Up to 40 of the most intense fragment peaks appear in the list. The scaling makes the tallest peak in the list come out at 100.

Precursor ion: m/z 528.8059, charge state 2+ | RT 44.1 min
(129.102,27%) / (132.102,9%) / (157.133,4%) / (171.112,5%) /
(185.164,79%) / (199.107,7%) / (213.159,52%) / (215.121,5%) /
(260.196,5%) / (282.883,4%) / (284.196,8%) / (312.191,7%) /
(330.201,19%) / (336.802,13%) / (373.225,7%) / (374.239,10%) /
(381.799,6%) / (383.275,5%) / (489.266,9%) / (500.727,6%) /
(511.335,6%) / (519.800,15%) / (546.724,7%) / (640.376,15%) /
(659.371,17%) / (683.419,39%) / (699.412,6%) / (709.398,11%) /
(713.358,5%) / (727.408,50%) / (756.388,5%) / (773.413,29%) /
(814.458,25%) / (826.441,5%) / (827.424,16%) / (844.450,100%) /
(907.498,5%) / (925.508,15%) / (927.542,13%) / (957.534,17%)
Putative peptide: VLANGLDNKL, 99%
Mass error: -0.2 ppm
Bond coverage: 8 of 9
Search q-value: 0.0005
Protein: Small ribosomal subunit protein uS13 (RPS18, P62269)
Location: 98-107
Taxon: Homo sapiens
Neutral mass: 1055.597 Da
Fragment matches:
(129.102,27%) <n/a> / (132.102,9%) <y1> / (157.133,4%) <n/a> / (171.112,5%) <GL internal> /
(185.164,79%) <a2> / (199.107,7%) <n/a> / (213.159,52%) <b2> / (215.121,5%) <n/a> /
(260.196,5%) <y2> / (282.883,4%) <n/a> / (284.196,8%) <b3> / (312.191,7%) <n/a> /
(330.201,19%) <n/a> / (336.802,13%) <n/a> / (373.225,7%) <n/a> / (374.239,10%) <y3> /
(381.799,6%) <n/a> / (383.275,5%) <n/a> / (489.266,9%) <y4> / (500.727,6%) <n/a> /
(511.335,6%) <n/a> / (519.800,15%) <parent-H2O²⁺> / (546.724,7%) <n/a> / (640.376,15%) <n/a> /
(659.371,17%) <y6> / (683.419,39%) <n/a> / (699.412,6%) <n/a> / (709.398,11%) <n/a> /
(713.358,5%) <n/a> / (727.408,50%) <n/a> / (756.388,5%) <y7-NH3> / (773.413,29%) <y7> /
(814.458,25%) <n/a> / (826.441,5%) <y8-H2O> / (827.424,16%) <y8-NH3> / (844.450,100%) <y8> /
(907.498,5%) <b9-H2O> / (925.508,15%) <b9> / (927.542,13%) <n/a> / (957.534,17%) <y9>
Likely interfering peptide: RLIQESPTL [z=2] - y3 330.20, b3 383.28, b4 511.34, b5 640.38, b6 727.41

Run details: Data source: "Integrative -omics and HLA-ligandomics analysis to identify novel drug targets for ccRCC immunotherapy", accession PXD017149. The sample derives from Homo sapiens. Sample details: material: tumor tissue; clinical group: clear cell renal cell carcinoma; extract: HLA class I peptides (W6/32 immunoprecipitation). Note that the peptides were measured with no protease digestion. Instrument and fragmentation method: LTQ Orbitrap, HCD.